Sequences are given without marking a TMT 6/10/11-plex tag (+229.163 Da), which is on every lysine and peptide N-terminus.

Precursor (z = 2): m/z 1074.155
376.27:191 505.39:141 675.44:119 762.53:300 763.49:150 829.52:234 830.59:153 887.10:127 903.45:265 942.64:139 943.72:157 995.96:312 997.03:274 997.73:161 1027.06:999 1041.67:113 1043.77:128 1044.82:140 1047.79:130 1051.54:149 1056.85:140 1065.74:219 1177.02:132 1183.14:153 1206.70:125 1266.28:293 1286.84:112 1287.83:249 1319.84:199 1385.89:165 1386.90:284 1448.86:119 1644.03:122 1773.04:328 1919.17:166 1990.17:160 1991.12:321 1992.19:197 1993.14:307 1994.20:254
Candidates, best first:
  LKELESQVSGLEK	99%
Intensity explained: 25%; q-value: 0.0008; Protein: Ribosome-binding protein 1 (RRBP1, Q9P2E9); Position in protein: 989-1001; Taxon: Homo sapiens; Order taken from the database: K2-E3, E5-Q7, G10-L11
Peak labels: y5 (762.53), y12^2 (903.45), b3 (829.52), y1 (376.27), b8 (1385.89), b3 13C (830.59), y5 13C (763.49), y2 (505.39), b4 (942.64), a5 (1043.77), y4 (675.44), b7 (1286.84)

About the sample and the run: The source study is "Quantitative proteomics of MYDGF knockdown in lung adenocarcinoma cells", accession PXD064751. Species of origin: Homo sapiens. Digestion enzyme: trypsin. Spectra from Orbitrap Fusion Lumos, fragmentation method CID. The fragment scans are low resolution (about ±0.5 m/z).